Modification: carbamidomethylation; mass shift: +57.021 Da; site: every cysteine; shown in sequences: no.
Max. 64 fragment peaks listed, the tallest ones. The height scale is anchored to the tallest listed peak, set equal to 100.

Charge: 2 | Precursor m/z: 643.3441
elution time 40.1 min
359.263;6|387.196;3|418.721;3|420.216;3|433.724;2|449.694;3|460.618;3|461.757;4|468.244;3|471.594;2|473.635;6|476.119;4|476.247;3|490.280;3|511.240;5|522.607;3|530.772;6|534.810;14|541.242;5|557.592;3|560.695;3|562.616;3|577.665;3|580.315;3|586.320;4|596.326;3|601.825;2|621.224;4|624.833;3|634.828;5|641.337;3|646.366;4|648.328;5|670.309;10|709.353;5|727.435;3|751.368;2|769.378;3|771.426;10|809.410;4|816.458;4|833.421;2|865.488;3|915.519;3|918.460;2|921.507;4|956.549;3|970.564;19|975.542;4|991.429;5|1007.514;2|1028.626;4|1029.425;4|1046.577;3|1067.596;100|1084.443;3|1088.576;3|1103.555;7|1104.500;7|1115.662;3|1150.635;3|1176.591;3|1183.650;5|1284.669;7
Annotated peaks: 359.263 y3 +VLK | 646.366 y6 +SAE | 970.564 y9 +PQV | 1067.596 y10 +P | 541.242 b5 | 727.435 y7-H2O | 634.828 precursor-NH3++
First choice: M(+15.99)APPQVSAEVLK
Posterior probability: 90%
Calculated mass: 1284.6748 Da
Precursor mass error: -0.9 ppm
Share of listed intensity explained: 39%
Cleavages seen: 5 of 11
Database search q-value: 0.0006

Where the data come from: Peptides were generated by digestion with trypsin. The instrument in this experiment was timsTOF Pro.